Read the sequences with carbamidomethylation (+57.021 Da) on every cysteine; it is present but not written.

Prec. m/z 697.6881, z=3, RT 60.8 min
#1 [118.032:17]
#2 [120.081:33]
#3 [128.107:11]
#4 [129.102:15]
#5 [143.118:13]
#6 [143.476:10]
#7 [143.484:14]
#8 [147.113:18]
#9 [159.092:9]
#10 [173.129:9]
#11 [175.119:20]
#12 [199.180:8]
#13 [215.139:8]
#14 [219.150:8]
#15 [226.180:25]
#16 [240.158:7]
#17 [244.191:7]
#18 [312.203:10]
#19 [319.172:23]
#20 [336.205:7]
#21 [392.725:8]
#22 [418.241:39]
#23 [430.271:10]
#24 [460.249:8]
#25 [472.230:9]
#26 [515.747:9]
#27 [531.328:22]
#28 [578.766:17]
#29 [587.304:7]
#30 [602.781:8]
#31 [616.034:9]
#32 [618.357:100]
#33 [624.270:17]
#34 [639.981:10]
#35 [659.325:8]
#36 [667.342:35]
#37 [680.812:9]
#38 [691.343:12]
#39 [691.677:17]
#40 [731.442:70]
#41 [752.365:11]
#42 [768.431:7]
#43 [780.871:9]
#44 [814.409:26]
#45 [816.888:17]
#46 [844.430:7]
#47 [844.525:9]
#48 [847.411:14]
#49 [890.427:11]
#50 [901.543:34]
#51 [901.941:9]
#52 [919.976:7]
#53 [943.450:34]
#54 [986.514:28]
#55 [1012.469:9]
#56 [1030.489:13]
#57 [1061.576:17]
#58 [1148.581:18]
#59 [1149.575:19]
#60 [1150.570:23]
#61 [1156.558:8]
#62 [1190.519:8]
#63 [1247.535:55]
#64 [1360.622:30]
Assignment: [Acetyl]-RIPEEFESCGLLSIVGSR
Confidence in the match: 55%
Ion assignments: immonium F at 120.081; y1 at 175.119; b2 at 312.203; y3 at 319.172; y4 at 418.241; b7^2+ at 472.230; b8^2+ at 515.747; y5 at 531.328; y6 at 618.357; b10^2+ at 624.270; b5 at 667.342; b11^2+ at 680.812; y7 at 731.442; b13^2+ at 780.871; b6 at 814.409; y8 at 844.525; y16^2+ at 890.427; y9 at 901.543; b7 at 943.450; b8-H2O at 1012.469; b8 at 1030.489; y10 at 1061.576; b9 at 1190.519; b10 at 1247.535; b11 at 1360.622

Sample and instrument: Material from Caenorhabditis elegans was analysed. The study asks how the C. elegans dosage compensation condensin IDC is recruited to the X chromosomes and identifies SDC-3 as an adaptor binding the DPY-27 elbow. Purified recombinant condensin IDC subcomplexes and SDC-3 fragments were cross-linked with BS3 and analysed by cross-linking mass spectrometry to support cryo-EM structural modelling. The sample: treatment: BS3 cross-linking; dose: 0.5 mM BS3; extract: in-gel trypsin digest of cross-linked bands. Proteolysis was carried out with trypsin. The spectra were recorded on Orbitrap Ascend.